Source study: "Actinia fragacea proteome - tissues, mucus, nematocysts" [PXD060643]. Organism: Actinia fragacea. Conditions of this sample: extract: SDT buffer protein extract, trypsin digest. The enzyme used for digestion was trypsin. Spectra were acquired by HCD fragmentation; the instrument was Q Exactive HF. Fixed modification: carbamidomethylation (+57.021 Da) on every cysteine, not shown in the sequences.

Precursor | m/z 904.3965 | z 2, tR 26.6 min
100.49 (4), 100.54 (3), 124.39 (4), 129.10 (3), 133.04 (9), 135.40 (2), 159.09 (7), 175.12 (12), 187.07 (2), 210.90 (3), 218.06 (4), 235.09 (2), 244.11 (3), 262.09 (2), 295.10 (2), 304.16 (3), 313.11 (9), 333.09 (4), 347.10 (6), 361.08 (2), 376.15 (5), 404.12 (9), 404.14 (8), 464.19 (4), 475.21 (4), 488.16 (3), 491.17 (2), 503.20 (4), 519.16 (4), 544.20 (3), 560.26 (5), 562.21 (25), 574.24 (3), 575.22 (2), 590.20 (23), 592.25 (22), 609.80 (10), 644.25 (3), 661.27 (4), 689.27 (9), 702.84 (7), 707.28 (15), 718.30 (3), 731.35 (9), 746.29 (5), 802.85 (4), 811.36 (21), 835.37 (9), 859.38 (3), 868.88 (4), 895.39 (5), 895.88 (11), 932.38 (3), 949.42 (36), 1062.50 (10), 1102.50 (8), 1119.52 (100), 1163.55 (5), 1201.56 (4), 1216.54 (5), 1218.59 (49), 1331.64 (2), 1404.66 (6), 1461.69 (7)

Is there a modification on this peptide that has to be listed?
The answer is no.

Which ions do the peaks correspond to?
immonium C(cam) 133.04, immonium W 159.09, y1 175.12, b2 187.07, int CG 218.06, int GW 244.11, y2 304.16, int DCG 333.09, b3 347.10, b4 404.12, int CGW 404.14, y3 464.19, y7^2+ 475.21, int CGWV 503.20, int DCGW 519.16, y9^2+ 560.26, a5 562.21, y4-H2O 574.24, y4-NH3 575.22, b5 590.20, y4 592.25, y10^2+ 609.80, a6 661.27, b6 689.27, y11^2+ 702.84, y5 707.28, a7 718.30, y12^2+ 731.35, b7 746.29, y13-NH3^2+ 802.85, y13^2+ 811.36, y6 835.37, b8 859.38, y14^2+ 868.88, precursor-H2O^2+ 895.39, precursor-NH3^2+ 895.88, y7-NH3 932.38, y7 949.42, y8 1062.50, y9-NH3 1102.50, y9 1119.52, y10-NH3 1201.56, b11 1216.54, y10 1218.59, y11 1404.66, y12 1461.69

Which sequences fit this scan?
ADCGWVGINKDQCER
Estimated probability: 99%

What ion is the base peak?
The peak at m/z 1119.52 belongs to y9, i.e. the last 9 residues (GINKDQCER), charge 1+.